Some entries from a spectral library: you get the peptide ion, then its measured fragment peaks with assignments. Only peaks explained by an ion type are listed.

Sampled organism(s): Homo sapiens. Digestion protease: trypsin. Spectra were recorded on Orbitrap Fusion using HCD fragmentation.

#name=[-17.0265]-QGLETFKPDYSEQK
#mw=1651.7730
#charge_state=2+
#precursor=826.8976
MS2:
(120.081, 145) "imm. F"; (129.103, 928) "y1-H2O"; (130.087, 231) "y1-NH3"
(136.076, 201) "imm. Y"; (147.113, 321) "y1"; (213.088, 262) "int PD"
(217.083, 55) "int SE"; (221.129, 81) "int TF-CO"; (231.098, 59) "int ET"
(243.135, 142) "int LE"; (249.125, 57) "int TF"; (254.150, 261) "a3"
(257.162, 280) "y2-H2O"; (258.145, 444) "y2-NH3"; (275.172, 286) "y2"
(282.146, 311) "b3"; (376.153, 67) "int PDY"; (386.205, 107) "y3-H2O"
(404.214, 63) "y3"; (411.191, 255) "b4"; (463.184, 65) "int PDYS"
(484.247, 47) "a5"; (491.249, 146) "y4"; (494.227, 600) "b5-H2O"
(512.238, 377) "b5"; (592.225, 51) "int PDYSE"; (613.298, 51) "y10-NH3++"
(641.296, 220) "b6-H2O"; (654.313, 275) "y5"; (659.311, 45) "b6"
(818.392, 120) "precursor-NH3++"; (848.384, 126) "y7-H2O"; (849.375, 128) "y7-NH3"
(866.392, 1000) "y7"; (994.487, 271) "y8"; (999.471, 132) "b9"
(1141.568, 172) "y9"; (1242.618, 110) "y10"
Estimated probability: 99%

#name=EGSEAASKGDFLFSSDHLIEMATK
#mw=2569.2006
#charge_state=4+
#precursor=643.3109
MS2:
(183.076, 181) "int EA-H2O"; (187.072, 357) "b2"; (189.087, 397) "int SE-CO"
(198.124, 288) "int SK-H2O"; (199.072, 880) "int SE-H2O"; (201.088, 187) "int EA"
(216.135, 693) "int SK"; (217.082, 753) "int SE"; (230.152, 207) "y2-H2O"
(233.166, 597) "int FL-CO"; (248.162, 1000) "y2"; (251.150, 258) "int HL"
(256.094, 606) "b3-H2O"; (261.160, 234) "int FL"; (263.102, 216) "int DF"
(270.111, 188) "int SEA-H2O"; (288.120, 499) "int SEA"; (319.197, 551) "y3"
(320.125, 430) "int GDF"; (385.138, 678) "b4-H2O"; (388.187, 287) "int SKGD"
(448.222, 256) "int KGDF"; (450.240, 652) "y4"; (456.173, 752) "b5-H2O"
(527.213, 244) "b6-H2O"; (540.245, 232) "b11++"; (579.288, 742) "y5"
(607.291, 348) "y11-H2O++"; (616.307, 345) "y11++"; (689.838, 703) "y12++"
(692.369, 949) "y6"; (805.447, 908) "y7"; (905.943, 301) "y16++"
(906.446, 444) "y16++ M+1"; (914.382, 991) "b10-H2O"; (942.504, 309) "y8"
(1061.468, 311) "b11-H2O"; (1231.615, 397) "y11"
Estimated probability: 99%

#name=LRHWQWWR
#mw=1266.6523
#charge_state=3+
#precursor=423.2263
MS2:
(101.072, 94) "imm. Q"; (110.072, 218) "imm. H"; (112.088, 37) "imm. R-NH3"
(158.093, 44) "y1-NH3"; (159.092, 1000) "imm. W"; (175.119, 259) "y1"
(204.129, 33) "b3++"; (252.183, 26) "b2-H2O"; (253.166, 202) "b2-NH3"
(270.193, 219) "b2"; (297.167, 30) "b4++"; (315.146, 19) "int WQ"
(344.172, 73) "y2-NH3"; (361.199, 178) "y2"; (379.258, 53) "a3"
(389.242, 19) "b3-H2O"; (390.226, 44) "b3-NH3"; (407.252, 218) "b3"
(417.550, 38) "precursor-NH3+++"; (530.255, 21) "y3-NH3"; (547.279, 269) "y3"
(565.339, 40) "a4"; (577.792, 25) "y7++"; (593.330, 57) "b4"
(658.311, 136) "y4-NH3"; (675.338, 112) "y4"; (721.392, 36) "b5"
(861.416, 37) "y5"
Estimated probability: 99%